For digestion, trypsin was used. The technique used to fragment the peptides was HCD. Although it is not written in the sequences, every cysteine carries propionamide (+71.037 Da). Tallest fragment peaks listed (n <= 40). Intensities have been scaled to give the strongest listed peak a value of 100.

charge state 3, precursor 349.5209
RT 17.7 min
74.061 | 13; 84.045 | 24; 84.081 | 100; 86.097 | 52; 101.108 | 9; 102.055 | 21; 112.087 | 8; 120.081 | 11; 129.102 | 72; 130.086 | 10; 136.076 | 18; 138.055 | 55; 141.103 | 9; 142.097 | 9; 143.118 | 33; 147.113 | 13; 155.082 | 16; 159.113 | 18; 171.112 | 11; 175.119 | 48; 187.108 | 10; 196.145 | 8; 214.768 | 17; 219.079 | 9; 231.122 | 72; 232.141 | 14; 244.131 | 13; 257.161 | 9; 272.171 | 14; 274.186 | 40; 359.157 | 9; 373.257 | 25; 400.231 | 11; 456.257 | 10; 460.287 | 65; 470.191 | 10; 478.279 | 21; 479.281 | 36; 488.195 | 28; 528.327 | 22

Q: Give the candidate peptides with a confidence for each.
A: KDDEVSVVR - 0.99

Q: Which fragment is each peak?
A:
175.12 y1
274.19 y2
373.26 y3
460.29 y4
244.13 b2
359.16 b3
488.20 b4
257.16 y2-NH3
470.19 b4-H2O
101.11 a1
84.05 immonium E-H2O
84.08 immonium K-NH3
102.06 immonium E
112.09 immonium R-NH3

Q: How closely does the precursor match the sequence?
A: Taking 349.5207 as the calculated m/z, the error equals +0.5 ppm.

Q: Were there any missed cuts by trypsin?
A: 1; cleavage was missed after K1.

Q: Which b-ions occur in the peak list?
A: b2, b3 and b4.